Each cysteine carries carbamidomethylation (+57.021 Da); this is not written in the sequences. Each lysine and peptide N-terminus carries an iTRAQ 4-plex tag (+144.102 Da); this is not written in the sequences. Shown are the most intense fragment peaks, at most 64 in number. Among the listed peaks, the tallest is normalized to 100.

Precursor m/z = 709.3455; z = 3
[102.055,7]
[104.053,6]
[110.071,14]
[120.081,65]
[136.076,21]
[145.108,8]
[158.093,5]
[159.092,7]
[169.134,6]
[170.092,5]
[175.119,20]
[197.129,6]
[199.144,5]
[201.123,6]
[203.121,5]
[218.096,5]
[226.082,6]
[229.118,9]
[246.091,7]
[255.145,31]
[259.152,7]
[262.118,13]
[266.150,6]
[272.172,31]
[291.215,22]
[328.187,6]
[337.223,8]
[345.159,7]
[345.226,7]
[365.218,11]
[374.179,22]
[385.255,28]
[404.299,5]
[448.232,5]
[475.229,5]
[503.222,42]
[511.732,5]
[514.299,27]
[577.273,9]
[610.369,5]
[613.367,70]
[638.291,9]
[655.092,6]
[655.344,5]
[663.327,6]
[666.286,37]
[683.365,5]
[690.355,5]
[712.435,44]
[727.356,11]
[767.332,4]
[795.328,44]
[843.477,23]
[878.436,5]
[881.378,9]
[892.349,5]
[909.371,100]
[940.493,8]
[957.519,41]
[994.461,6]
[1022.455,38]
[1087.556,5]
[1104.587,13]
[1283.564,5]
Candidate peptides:
1. NDEYENLFNMVVEIPR | 0.99
PTMs: only the fixed ones | Elemental formula: C91[13C]3H144N23[15N]O30S | Share of listed intensity explained: 83% | Backbone bonds with an ion: 15 of 15 | Protein: Inorganic pyrophosphatase 2, mitochondrial (Ppa2, Q91VM9) | Protein positions: 80-95 | Observed mass: 2125.015 Da | Residues the ladder does not order: none
Annotated peaks:
y1: 175.119
y2: 272.172
y3: 385.255
y4: 514.299
y5: 613.367
y6: 712.435
y7: 843.477
y8: 957.519
y9: 1104.587
b1: 259.152
b2: 374.179
b3: 503.222
b4: 666.286
b5: 795.328
b6: 909.371
b7: 1022.455
b9: 1283.564
y1-NH3: 158.093
y2-NH3: 255.145
y8-NH3: 940.493
y9-NH3: 1087.556
b6-NH3: 892.349
a3: 475.229
a4: 638.291
a5: 767.332
a6: 881.378
a7: 994.461
internal VV: 199.144
internal VE-CO: 201.123
internal NM-CO: 218.096
internal VE: 229.118
internal NM: 246.091
internal FN: 262.118
internal VVE: 328.187
internal NMV: 345.159
immonium E: 102.055
immonium M: 104.053
immonium F: 120.081
immonium Y: 136.076
whole tag: 145.108

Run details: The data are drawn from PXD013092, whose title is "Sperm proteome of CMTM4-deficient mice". Sample origin: Mus musculus. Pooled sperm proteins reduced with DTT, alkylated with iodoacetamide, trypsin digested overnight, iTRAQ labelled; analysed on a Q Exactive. Recorded for this sample: material: sperm; itraq mix: Cmtm4 knockout and wild type. Proteins were digested with trypsin. Which instrument? Q Exactive.